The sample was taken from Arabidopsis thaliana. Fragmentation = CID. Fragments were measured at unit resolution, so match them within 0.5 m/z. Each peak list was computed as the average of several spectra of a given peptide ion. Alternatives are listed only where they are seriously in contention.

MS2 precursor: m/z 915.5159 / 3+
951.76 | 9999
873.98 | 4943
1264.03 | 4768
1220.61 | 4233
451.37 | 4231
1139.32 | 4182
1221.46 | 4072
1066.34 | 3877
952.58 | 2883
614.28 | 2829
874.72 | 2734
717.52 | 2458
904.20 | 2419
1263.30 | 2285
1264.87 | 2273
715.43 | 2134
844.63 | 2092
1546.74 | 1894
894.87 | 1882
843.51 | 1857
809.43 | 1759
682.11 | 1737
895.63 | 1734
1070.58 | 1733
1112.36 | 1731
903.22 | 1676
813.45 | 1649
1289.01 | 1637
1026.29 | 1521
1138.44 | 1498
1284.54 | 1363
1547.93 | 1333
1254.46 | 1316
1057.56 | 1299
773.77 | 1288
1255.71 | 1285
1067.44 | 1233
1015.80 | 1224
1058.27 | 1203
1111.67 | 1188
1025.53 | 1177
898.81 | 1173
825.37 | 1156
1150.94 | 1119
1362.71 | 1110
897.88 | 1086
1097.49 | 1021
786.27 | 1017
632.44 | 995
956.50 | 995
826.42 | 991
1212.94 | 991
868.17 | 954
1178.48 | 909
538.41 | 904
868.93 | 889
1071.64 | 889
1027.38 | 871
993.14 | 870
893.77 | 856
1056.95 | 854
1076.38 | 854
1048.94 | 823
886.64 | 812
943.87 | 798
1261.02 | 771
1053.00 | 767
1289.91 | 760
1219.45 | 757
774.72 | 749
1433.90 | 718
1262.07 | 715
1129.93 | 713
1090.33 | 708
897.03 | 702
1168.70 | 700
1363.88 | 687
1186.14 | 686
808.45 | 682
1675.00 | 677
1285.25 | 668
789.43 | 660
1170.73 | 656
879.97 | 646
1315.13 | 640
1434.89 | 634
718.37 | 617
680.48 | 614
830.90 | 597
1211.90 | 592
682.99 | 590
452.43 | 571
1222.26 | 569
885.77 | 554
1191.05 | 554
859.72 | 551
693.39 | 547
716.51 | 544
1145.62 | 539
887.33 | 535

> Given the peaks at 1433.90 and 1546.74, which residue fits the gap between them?
Between the peaks lies a gap of 112.84, matching leucine or isoleucine (L/I), for which the residue mass is 113.08.

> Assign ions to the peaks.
[(451.37, "y1"), (452.43, "y1+i"), (614.28, "y2"), (680.48, "b3"), (682.11, "b9^2"), (715.43, "y3"), (716.51, "y3+i"), (717.52, "b10^2"), (773.77, "b11^2"), (809.43, "b4"), (825.37, "y4-H2O"), (843.51, "y4"), (894.87, "b13^2"), (951.76, "b14^2"), (956.50, "y5"), (1015.80, "b15^2"), (1066.34, "b16^2"), (1070.58, "y6"), (1071.64, "y6+i"), (1139.32, "y17^2"), (1362.71, "b9"), (1363.88, "b9+i"), (1433.90, "b10"), (1434.89, "b10+i"), (1546.74, "b11"), (1547.93, "b11+i"), (1675.00, "b12")]

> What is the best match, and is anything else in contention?
[+304.2054]-YLVEPIDEVAIQNLQTYK[+304.2054] (near certain)

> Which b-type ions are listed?
b3, b4, b9, b10, b11, b12, b13, b14, b15 and b16.